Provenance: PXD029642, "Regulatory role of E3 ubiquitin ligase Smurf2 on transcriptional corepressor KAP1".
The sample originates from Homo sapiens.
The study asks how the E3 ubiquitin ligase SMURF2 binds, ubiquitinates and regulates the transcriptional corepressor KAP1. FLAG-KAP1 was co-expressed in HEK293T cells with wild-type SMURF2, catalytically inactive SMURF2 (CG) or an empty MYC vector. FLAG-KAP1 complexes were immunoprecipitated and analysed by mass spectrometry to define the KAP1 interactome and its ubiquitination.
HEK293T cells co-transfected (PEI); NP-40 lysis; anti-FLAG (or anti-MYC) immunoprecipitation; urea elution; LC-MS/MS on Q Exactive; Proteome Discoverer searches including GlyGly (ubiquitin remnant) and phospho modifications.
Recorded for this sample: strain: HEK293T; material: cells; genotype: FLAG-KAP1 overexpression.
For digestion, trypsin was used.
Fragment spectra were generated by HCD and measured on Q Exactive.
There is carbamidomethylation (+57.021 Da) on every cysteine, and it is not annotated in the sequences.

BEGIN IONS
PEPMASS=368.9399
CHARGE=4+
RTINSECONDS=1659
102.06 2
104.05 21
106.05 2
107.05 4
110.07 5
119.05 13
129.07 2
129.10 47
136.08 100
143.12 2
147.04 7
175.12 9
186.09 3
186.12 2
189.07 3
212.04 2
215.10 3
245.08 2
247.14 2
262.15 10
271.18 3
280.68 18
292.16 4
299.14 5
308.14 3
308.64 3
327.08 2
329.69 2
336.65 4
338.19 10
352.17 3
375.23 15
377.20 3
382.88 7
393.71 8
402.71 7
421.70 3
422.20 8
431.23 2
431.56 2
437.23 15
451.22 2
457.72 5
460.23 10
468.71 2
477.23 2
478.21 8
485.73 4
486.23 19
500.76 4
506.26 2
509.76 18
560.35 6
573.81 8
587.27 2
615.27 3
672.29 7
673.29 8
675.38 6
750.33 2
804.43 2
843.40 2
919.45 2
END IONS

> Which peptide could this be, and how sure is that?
{"YYKVDEN[+0.9840]GKISR": "99%"}

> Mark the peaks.
175.12 is y1 | 262.15 is y2 | 375.23 is y3 | 560.35 is y5 | 280.68 is y5(2+) | 675.38 is y6 | 338.19 is y6(2+) | 804.43 is y7 | 402.71 is y7(2+) | 919.45 is y8 | 460.23 is y8(2+) | 509.76 is y9(2+) | 573.81 is y10(2+) | 382.88 is y10(3+) | 437.23 is y11(3+) | 393.71 is y7-H2O(2+) | 451.22 is y8-H2O(2+) | 500.76 is y9-H2O(2+) | 299.14 is a2 | 186.12 is GK internal | 215.10 is VD internal | 245.08 is DE internal | 292.16 is YK internal | 506.26 is YKVD internal | 102.06 is imm. E | 136.08 is imm. Y

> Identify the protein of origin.
Ubiquitin-ribosomal protein eS31 fusion protein (RPS27A, P62979), residues 105 to 116.

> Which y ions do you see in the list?
y1, y2, y3, y5, y6, y7, y8, y9, y10 and y11.